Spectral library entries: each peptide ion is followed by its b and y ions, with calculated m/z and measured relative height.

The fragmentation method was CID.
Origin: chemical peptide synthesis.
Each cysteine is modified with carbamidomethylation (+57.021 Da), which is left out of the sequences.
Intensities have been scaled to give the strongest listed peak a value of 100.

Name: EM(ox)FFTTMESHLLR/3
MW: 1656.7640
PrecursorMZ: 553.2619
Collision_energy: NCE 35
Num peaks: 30
175.119 1 y1
201.147 1 y3²⁺
269.677 1 y4²⁺
277.085 4 b2
288.203 2 y2
313.193 4 y5²⁺
401.287 2 y3
424.154 2 b3
443.234 17 y7²⁺
493.758 75 y8²⁺
538.346 2 y4
544.282 100 y9²⁺
571.222 1 b4
617.816 59 y10²⁺
625.378 5 y5
629.249 1 b10²⁺
672.270 1 b5
685.791 1 b11²⁺
691.350 100 y11²⁺
742.333 1 b12²⁺
754.421 3 y6
764.868 1 y12²⁺
773.317 1 b6
885.461 1 y7
904.358 1 b7
986.509 1 y8
1033.401 1 b8
1087.556 1 y9
1120.433 1 b9
1234.625 1 y10

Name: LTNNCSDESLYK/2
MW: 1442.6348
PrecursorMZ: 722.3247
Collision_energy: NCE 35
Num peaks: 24
215.139 5 b2
310.176 33 y2
329.182 4 b3
423.260 15 y3
443.225 16 b4
501.216 3 y8²⁺
510.292 45 y4
558.237 9 y9²⁺
603.255 19 b5
615.259 100 y10²⁺
639.335 34 y5
665.783 55 y11²⁺
690.288 7 b6
754.362 26 y6
805.315 12 b7
841.394 82 y7
934.357 6 b8
1001.424 73 y8
1021.389 4 b9
1115.467 53 y9
1134.473 12 b10
1229.510 60 y10
1297.536 14 b11
1330.558 4 y11

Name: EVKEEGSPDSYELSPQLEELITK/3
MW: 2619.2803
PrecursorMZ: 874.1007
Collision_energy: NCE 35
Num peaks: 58
248.160 1 y2
302.189 1 y5²⁺
308.153 1 b5²⁺
357.213 1 b3
361.245 3 y3
380.180 1 b7²⁺
423.253 1 y7²⁺
428.706 1 b8²⁺
474.329 4 y4
486.219 1 b9²⁺
486.256 1 b4
487.282 1 y8²⁺
529.735 1 b10²⁺
535.808 49 y9²⁺
579.324 9 y10²⁺
603.371 4 y5
611.267 1 b11²⁺
615.298 3 b5
635.866 2 y11²⁺
672.320 2 b6
675.788 11 b12²⁺
700.388 2 y12²⁺
732.330 35 b13²⁺
732.414 35 y6
759.352 10 b7
775.846 43 b14²⁺
824.373 4 b15²⁺
825.435 3 y14²⁺
845.498 15 y7
856.405 13 b8
888.402 1 b16²⁺
931.475 13 y16²⁺
944.944 4 b17²⁺
971.432 2 b9
973.556 4 y8
974.991 3 y17²⁺
1003.502 3 y18²⁺
1058.464 3 b10
1068.023 1 y19²⁺
1070.609 100 y9
1073.987 3 b19²⁺
1130.529 10 b20²⁺
1132.544 2 y20²⁺
1157.641 60 y10
1187.071 8 b21²⁺
1196.592 2 y21²⁺
1221.527 4 b11
1237.595 6 b22²⁺
1246.126 1 y22²⁺
1270.725 16 y11
1350.570 5 b12
1399.768 4 y12
1463.654 5 b13
1550.686 10 b14
1562.831 1 y13
1764.890 1 y15
1775.797 1 b16
1948.975 1 y17

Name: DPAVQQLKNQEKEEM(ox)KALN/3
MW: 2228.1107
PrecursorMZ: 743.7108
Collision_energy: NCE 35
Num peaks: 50
213.087 5 b2
223.142 1 y4²⁺
246.145 6 y2
284.124 59 b3
296.660 2 y5²⁺
317.182 3 y3
361.181 1 y6²⁺
383.193 42 b4
425.702 1 y7²⁺
440.748 2 b8²⁺
445.277 7 y4
489.750 13 y8²⁺
497.769 3 b9²⁺
511.251 17 b5
554.271 8 y9²⁺
561.799 5 b10²⁺
592.312 17 y5
618.300 17 y10²⁺
626.320 12 b11²⁺
639.310 20 b6
675.322 19 y11²⁺
690.367 38 b12²⁺
721.355 17 y6
739.369 1 y12²⁺
752.394 35 b7
795.911 30 y13²⁺
819.410 45 b14²⁺
850.398 51 y7
859.941 35 y14²⁺
880.489 11 b8
892.928 16 b15²⁺
923.970 100 y15²⁺
956.975 31 b16²⁺
973.504 60 y16²⁺
978.492 15 y8
992.494 64 b17²⁺
994.532 11 b9
1009.023 23 y17²⁺
1049.036 59 b18²⁺
1057.549 2 y18²⁺
1107.535 5 y9
1122.590 6 b10
1235.594 3 y10
1251.633 15 b11
1349.637 2 y11
1379.728 1 b12
1477.732 1 y12
1508.770 1 b13
1590.816 1 y13
1637.813 1 b14